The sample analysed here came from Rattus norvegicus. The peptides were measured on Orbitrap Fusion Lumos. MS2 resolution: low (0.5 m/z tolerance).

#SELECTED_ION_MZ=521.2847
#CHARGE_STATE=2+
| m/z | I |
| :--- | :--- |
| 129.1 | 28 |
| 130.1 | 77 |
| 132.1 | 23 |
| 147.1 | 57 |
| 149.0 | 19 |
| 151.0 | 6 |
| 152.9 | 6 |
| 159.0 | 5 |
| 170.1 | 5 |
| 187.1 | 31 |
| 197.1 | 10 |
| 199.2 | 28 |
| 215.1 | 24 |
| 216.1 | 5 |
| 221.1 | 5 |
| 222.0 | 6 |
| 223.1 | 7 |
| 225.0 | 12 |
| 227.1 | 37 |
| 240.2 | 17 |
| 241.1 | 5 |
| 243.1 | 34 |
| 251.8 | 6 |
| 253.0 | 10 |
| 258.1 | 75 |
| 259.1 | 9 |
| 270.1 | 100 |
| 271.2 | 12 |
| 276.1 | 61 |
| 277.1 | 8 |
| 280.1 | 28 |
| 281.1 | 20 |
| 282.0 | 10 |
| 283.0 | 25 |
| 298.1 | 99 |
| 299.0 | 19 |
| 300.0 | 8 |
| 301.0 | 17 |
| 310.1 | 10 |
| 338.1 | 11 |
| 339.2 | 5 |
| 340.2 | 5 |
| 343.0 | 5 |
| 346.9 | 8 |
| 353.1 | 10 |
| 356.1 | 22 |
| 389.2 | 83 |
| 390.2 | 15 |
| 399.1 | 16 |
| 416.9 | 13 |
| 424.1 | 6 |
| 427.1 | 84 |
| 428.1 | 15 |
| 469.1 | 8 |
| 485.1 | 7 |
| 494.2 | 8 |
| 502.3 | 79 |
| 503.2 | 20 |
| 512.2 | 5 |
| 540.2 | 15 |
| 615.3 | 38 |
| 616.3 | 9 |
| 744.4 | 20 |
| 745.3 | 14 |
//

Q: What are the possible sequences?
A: [-17.0265]-QWELLLEK - 99%

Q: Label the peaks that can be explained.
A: 129.1 [y1-H2O], 147.1 [y1], 159.0 [imm W], 251.8 [y4++], 270.1 [a2], 276.1 [y2], 280.1 [b2-H2O], 298.1 [b2], 389.2 [y3], 390.2 [y3 M+1], 399.1 [a3], 427.1 [b3], 428.1 [b3 M+1], 502.3 [y4], 503.2 [y4 M+1], 540.2 [b4], 615.3 [y5], 616.3 [y5 M+1], 744.4 [y6]

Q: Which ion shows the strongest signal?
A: m/z 270.1: a2, the first 2 residues (QW), charge 1+, minus CO.

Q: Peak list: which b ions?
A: b2, b3 and b4.

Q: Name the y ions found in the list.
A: y1, y2, y3, y4, y5 and y6.